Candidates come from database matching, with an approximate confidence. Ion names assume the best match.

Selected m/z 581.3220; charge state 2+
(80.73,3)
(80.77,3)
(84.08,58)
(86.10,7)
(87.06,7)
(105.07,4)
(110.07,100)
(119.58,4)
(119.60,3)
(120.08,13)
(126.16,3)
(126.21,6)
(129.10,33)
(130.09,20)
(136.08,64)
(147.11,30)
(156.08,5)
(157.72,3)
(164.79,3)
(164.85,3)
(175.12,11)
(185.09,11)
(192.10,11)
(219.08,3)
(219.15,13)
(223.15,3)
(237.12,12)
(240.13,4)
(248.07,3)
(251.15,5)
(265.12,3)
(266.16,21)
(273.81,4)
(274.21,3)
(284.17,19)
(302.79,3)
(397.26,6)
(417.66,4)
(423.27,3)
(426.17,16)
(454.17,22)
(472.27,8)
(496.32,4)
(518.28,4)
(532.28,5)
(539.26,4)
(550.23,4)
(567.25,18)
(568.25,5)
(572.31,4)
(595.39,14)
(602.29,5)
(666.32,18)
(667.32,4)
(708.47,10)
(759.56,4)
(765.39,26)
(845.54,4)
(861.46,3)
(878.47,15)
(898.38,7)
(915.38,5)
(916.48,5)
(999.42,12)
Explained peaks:
- 147.11: y1
- 284.17: y2
- 397.26: y3
- 496.32: y4
- 595.39: y5
- 708.47: y6
- 845.54: y7
- 423.27: y7^2
- 454.17: b4
- 567.25: b5
- 666.32: b6
- 765.39: b7
- 878.47: b8
- 129.10: y1-H2O
- 130.09: y1-NH3
- 266.16: y2-H2O
- 426.17: a4
- 539.26: a5
- 572.31: precursor-H2O^2
- 223.15: int. HI-CO
- 251.15: int. HI
- 84.08: Imm-K-NH3
- 86.10: Imm-L/I
- 87.06: Imm-N
- 110.07: Imm-H
Top candidate: DSNHIVVLHK, probability 0.99
Mods: none
Calculated monoisotopic mass: 1160.6302 Da
Precursor error: -0.7 ppm
Cleavages seen: 7 of 9
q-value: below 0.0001
Source protein: carnitine O-palmitoyltransferase (whd, Q9V3K9)
Location: 329-338
Precursor neutral mass: 1160.629 Da

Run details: The specimen is from Drosophila melanogaster. Sample details: material: flight muscle. Digestion was done with trypsin. Spectra were acquired by HCD fragmentation; the instrument was Q Exactive HF.